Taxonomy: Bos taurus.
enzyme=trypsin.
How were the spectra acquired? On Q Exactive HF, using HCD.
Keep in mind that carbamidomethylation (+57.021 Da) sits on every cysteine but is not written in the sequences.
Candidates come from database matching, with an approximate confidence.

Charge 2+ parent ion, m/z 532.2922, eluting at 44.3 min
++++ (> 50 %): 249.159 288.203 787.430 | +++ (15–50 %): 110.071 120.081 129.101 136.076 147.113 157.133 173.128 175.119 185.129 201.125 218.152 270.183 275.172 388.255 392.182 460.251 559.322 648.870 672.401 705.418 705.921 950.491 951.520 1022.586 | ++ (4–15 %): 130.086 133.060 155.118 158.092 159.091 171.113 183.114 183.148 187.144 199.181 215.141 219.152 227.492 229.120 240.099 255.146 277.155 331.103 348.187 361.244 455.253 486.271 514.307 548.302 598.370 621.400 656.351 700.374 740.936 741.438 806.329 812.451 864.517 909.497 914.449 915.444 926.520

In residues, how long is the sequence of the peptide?
Number of residues: 9.

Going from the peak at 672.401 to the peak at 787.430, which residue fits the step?
The gap comes to 115.029. The residue that fits is aspartate (D), residue mass 115.027.

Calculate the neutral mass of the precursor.
1062.570 Da. Working: subtract the proton mass 1.00728 from the m/z, then multiply by 2.

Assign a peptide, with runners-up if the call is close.
1) LYDLVGDLR (0.99)

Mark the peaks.
* 787.430 = y7
* 288.203 = y2
* 249.159 = a2
* 136.076 = imm. Y
* 392.182 = b3
* 672.401 = y6
* 559.322 = y5
* 950.491 = y8
* 175.119 = y1
* 201.125 = int. DL-CO
* 460.251 = y4
* 270.183 = int. LVG
* 277.155 = b2
* 229.120 = int. DL
* 158.092 = y1-NH3

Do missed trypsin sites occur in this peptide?
None present.

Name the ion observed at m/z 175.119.
The annotation at m/z 175.119 is y1, which stands for the last residue (R), charge 1+.

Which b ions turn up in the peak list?
b2 and b3.